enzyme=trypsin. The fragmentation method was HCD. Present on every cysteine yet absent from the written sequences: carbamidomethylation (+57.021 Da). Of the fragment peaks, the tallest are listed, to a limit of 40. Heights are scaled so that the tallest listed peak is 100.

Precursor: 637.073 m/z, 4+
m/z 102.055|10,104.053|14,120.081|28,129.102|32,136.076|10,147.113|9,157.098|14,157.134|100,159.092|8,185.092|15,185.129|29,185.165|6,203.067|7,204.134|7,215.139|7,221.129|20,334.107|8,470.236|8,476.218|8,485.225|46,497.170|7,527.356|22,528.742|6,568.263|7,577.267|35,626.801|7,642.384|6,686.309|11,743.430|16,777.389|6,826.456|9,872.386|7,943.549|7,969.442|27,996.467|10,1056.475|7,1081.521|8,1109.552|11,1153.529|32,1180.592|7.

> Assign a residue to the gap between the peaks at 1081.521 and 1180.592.
Spacing 99.071 -> valine (V), residue mass 99.068.

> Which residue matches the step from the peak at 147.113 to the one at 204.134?
The residue matching the gap of 57.021 is glycine (G), residue mass 57.021.

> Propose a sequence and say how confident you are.
AIEEFFTKDVIVPSPWTDHEGK
Conf.: 99%
Next best: none close

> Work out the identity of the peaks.
102.055 = imm E, 120.081 = imm F, 129.102 = y_1-H2O, 147.113 = y_1, 157.098 = internal PS-CO, 157.134 = a_2, 159.092 = imm W, 185.092 = internal PS, 185.129 = b_2, 204.134 = y_2, 470.236 = y_4, 476.218 = y_8-H2O++, 485.225 = y_8++, 528.742 = y_9++, 568.263 = y_10-H2O++, 577.267 = y_10++, 626.801 = y_11++, 686.309 = y_6, 872.386 = y_7, 969.442 = y_8, 1056.475 = y_9, 1081.521 = b_9, 1153.529 = y_10, 1180.592 = b_10

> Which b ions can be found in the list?
b2, b9 and b10.

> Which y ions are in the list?
y1, y2, y4, y6, y7, y8, y9, y10 and y11.

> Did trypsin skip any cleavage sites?
The count is 1, after K8.